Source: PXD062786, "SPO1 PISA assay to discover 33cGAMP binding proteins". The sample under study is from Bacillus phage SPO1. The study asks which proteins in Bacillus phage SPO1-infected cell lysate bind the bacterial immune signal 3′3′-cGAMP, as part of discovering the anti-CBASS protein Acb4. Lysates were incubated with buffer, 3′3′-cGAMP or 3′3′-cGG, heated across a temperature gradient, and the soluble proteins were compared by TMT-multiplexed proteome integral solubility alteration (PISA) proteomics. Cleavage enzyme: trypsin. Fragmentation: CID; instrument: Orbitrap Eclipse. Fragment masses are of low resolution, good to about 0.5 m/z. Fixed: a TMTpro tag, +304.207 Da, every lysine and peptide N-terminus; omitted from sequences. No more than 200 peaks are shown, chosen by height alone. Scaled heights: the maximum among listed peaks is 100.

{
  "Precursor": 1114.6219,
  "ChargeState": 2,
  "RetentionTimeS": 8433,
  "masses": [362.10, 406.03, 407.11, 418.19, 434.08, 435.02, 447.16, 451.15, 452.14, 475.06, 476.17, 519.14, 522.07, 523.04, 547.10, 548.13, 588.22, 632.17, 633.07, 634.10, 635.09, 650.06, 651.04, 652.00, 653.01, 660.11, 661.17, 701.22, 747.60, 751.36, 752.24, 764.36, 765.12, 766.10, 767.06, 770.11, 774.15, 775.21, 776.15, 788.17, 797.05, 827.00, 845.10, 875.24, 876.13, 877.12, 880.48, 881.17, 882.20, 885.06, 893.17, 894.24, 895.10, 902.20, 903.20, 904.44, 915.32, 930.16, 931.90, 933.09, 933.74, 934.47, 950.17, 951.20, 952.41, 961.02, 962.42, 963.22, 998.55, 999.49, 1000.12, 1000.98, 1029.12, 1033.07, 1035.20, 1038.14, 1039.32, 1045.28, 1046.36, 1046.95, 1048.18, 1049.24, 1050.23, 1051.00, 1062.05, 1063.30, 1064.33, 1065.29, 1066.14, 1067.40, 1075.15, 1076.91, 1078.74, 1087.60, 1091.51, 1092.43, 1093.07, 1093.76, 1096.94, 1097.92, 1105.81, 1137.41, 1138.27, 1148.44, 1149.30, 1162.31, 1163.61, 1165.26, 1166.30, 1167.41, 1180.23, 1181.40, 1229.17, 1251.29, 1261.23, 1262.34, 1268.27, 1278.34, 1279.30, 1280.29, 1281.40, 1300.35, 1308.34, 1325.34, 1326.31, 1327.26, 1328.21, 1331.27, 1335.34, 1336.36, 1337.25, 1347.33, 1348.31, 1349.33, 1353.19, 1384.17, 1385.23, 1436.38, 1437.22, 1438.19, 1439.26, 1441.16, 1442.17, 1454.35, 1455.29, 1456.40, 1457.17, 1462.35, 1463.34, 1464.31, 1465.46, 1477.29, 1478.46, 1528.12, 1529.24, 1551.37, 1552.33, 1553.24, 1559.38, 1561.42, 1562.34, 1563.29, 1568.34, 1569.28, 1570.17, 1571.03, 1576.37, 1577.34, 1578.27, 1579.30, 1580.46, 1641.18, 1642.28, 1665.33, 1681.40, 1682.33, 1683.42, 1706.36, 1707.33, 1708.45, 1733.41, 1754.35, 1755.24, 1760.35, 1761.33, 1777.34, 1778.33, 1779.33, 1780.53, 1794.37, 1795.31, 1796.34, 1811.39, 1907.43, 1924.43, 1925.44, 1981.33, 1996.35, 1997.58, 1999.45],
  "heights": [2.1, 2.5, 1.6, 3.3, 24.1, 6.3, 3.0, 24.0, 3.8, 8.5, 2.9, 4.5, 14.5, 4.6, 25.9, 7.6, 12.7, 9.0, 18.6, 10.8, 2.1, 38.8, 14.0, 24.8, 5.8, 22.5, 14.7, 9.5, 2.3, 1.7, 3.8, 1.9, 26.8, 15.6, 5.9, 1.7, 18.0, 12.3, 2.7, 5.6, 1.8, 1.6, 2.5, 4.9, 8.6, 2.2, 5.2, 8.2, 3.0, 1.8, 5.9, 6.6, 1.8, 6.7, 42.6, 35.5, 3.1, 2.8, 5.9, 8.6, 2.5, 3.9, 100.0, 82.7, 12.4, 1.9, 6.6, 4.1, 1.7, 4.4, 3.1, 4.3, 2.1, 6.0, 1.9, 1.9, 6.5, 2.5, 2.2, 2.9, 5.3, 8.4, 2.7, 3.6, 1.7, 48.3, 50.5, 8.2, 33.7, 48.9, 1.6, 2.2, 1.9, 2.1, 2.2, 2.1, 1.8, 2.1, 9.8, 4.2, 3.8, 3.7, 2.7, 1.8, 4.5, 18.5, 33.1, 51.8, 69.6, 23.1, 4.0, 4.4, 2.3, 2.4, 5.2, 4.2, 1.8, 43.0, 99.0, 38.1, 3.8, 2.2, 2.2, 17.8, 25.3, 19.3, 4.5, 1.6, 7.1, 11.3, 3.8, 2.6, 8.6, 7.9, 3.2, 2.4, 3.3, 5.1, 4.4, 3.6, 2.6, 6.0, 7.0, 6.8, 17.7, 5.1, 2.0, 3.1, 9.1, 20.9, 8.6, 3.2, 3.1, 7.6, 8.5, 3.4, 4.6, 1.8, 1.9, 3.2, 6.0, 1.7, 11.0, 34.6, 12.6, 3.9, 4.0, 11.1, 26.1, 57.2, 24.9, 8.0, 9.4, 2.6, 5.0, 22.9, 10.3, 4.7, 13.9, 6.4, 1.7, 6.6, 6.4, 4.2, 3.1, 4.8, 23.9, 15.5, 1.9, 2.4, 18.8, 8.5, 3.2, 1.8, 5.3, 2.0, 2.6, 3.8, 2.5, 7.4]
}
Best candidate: EILNEYVIGQDQAK
ID confidence: confident
Other contenders: none close
Elemental formula: C87[13C]14H164N20[15N]4O31
Error: -2.4 ppm
Explained intensity: 32%
Bond coverage: 12 of 13
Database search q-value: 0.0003
Order taken from the database: E1-I2
Labelled peaks: 451.15 = y1, 522.07 = y2, 650.06 = y3, 765.12 = y4, 893.17 = y5, 950.17 = y6, 1063.30 = y7, 1162.31 = y8, 1325.34 = y9, 1568.34 = y11, 547.10 = b2, 660.11 = b3, 774.15 = b4, 903.20 = b5, 1066.14 = b6, 1165.26 = b7, 1278.34 = b8, 1335.34 = b9, 1463.34 = b10, 633.07 = y3-NH3, 876.13 = y5-NH3, 1045.28 = y7-H2O, 1048.18 = b6-H2O, 1049.24 = b6-NH3, 1561.42 = b11-NH3, 406.03 = a1, 519.14 = a2, 434.08 = b1 or y1-NH3, 632.17 = a3 or y3-H2O, 452.14 = y1 isotope, 523.04 = y2 isotope, 548.13 = b2 isotope, 651.04 = y3 isotope, 766.10 = y4 isotope, 877.12 = y5-NH3 isotope, 1050.23 = b6-NH3 isotope